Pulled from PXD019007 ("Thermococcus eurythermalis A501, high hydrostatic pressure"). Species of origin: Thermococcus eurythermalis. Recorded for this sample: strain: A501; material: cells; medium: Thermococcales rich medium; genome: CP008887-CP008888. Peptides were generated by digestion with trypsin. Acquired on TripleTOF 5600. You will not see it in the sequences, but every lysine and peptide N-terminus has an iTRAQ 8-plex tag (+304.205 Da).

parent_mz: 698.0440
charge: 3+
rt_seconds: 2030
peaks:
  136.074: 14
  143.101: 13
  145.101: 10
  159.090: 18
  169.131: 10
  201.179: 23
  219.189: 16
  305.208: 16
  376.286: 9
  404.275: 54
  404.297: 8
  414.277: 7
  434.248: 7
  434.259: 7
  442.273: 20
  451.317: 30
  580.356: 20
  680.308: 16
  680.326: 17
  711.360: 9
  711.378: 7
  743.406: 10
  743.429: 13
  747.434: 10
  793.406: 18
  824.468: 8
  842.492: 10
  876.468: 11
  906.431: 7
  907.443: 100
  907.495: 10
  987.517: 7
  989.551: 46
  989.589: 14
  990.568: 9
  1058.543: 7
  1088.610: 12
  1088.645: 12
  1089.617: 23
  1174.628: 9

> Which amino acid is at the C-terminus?
Residue: lysine (K).

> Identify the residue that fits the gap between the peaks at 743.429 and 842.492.
Gap 99.063: valine (V), residue mass 99.068.

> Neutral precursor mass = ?
Mass (neutral) 2091.110 Da, computed as (m/z − 1.00728) × 3.

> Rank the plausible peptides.
EMDLNPVFVYEK 0.99

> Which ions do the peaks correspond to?
imm Y 136.07 | b1 434.26 | y1 451.32 | y2 580.36 | b3 680.33 | y3 743.43 | b4 793.41 | y4-H2O 824.47 | y4 842.49 | b5 907.44 | y5 989.55 | y6 1088.65

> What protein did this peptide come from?
acetate--CoA ligase (ADP-forming) (TEU_11165, A0A097QWM3), residues 210 to 221.

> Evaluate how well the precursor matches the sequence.
The calculated m/z equals 698.0463; accordingly, the error equals -3.4 ppm.